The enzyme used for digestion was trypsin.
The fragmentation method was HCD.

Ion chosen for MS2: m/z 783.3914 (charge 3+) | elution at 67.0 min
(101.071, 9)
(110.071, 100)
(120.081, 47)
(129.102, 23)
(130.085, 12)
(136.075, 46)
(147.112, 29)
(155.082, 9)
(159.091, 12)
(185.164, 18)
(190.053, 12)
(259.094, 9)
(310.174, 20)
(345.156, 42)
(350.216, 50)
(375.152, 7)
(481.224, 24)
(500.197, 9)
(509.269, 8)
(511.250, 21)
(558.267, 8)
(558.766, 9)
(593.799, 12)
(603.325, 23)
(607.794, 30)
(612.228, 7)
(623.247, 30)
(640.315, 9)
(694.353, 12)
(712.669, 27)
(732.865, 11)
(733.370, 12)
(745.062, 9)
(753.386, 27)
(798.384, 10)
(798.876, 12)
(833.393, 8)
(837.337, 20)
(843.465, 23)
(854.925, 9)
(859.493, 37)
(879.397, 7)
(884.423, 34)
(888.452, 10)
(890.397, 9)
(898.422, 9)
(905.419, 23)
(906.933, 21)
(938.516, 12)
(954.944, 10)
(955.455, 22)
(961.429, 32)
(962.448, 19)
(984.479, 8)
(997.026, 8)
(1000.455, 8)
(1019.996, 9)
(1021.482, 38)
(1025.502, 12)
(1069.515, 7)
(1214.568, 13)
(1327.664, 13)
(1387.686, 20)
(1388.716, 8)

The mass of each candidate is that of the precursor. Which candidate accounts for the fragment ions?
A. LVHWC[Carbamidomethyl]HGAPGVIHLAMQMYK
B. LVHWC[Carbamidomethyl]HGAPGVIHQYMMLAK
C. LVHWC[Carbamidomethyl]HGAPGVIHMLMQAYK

LVHWC[Carbamidomethyl]HGAPGVIHMLMQAYK, labeled C. Matched b and y ions per candidate: 18 for A, 16 for B and 24 for C.

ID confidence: confident
Peak annotations:
101.071,Imm-Q
110.071,Imm-H
129.102,y1-H2O
130.085,y1-NH3
136.075,Imm-Y
147.112,y1
155.082,int PG
159.091,Imm-W
185.164,a2
310.174,y2
350.216,b3
481.224,b8^2
509.269,y4
511.250,y8^2
558.267,b10^2
558.766,b10^2 M+1
607.794,b11^2
640.315,y5
694.353,y12^2
712.669,y18^3
732.865,b13^2
733.370,b13^2 M+1
753.386,y6
798.384,b14^2
833.393,b6
854.925,b15^2
884.423,y7
890.397,b7
898.422,y16-NH3^2
906.933,y16^2
961.429,b8
984.479,b17^2
1019.996,b18^2
1021.482,y8
1214.568,b11
1327.664,b12